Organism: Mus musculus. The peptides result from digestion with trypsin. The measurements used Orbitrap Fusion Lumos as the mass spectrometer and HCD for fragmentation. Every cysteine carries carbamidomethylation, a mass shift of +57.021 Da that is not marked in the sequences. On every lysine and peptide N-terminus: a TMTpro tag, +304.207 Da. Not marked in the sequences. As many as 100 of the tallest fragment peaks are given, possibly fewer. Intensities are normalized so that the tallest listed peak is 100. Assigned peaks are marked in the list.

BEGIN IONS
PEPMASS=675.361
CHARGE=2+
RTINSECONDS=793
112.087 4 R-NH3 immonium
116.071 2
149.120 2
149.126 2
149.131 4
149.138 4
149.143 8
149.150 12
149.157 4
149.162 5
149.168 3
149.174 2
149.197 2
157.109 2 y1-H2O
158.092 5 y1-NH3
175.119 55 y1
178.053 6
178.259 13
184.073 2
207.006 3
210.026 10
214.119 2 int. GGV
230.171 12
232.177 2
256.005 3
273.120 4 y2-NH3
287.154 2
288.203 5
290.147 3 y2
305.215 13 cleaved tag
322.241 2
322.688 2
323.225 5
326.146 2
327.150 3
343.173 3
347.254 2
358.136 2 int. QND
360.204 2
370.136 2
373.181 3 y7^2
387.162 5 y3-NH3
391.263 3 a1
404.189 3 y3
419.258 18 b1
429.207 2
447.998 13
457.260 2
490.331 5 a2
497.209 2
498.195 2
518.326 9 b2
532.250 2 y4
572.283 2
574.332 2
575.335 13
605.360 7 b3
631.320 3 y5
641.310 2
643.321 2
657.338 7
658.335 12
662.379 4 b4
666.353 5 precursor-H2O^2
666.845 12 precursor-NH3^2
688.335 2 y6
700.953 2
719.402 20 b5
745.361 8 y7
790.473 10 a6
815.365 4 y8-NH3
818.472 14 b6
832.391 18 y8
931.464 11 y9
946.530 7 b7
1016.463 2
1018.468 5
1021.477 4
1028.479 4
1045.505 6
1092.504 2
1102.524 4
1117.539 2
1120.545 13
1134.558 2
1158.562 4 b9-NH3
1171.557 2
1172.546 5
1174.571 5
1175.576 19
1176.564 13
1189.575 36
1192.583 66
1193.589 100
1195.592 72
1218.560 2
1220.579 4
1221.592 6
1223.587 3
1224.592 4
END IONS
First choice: NVSGGVQNDR
Confidence: 99%
Chemical formula: C48[13C]7H93N17[15N]2O20
Monoisotopic mass: 1348.7020 Da
Explained intensity: 32%
Backbone bonds with an ion: 9 of 9
Observed mass: 1348.707 Da